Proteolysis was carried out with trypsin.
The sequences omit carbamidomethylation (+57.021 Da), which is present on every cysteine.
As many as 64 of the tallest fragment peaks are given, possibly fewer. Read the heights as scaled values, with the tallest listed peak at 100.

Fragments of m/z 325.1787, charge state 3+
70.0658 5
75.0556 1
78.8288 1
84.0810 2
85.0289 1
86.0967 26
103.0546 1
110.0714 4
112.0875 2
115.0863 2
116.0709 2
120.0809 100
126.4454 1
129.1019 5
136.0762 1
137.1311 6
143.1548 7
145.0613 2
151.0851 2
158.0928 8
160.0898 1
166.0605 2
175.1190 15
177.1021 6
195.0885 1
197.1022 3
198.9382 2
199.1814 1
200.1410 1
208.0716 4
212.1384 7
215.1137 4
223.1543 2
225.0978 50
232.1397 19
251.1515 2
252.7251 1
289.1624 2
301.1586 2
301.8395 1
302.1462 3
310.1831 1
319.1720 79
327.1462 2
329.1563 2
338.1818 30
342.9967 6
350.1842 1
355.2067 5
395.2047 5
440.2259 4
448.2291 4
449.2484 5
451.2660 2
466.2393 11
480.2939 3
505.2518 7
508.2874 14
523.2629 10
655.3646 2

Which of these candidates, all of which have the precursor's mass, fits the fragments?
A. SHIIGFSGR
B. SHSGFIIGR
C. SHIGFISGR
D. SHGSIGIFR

Best fit: A
Ion matches (b and y): 10 for A, 3 for B, 8 for C and 2 for D.

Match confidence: confident
Labelled peaks: 120.0809 (Imm-F) | 319.1720 (y(3)+) | 225.0978 (b(2)+) | 338.1818 (b(3)+) | 86.0967 (Imm-L/I) | 232.1397 (y(2)+) | 175.1190 (y(1)+) | 508.2874 (b(5)+) | 466.2393 (y(4)+) | 523.2629 (y(5)+) | 158.0928 (y(1)-NH3+) | 505.2518 (y(5)-H2O+) | 215.1137 (y(2)-NH3+) | 448.2291 (y(4)-H2O+) | 110.0714 (Imm-H) | 480.2939 (a(5)+) | 302.1462 (y(3)-NH3+) | 197.1022 (a(2)+) | 451.2660 (b(4)+) | 112.0875 (Imm-R-NH3) | 145.0613 (int(SG)) | 251.1515 (int(HI)) | 151.0851 (y(3)-H2O++) | 223.1543 (int(HI-CO)) | 301.1586 (y(3)-H2O+) | 160.0898 (y(3)++)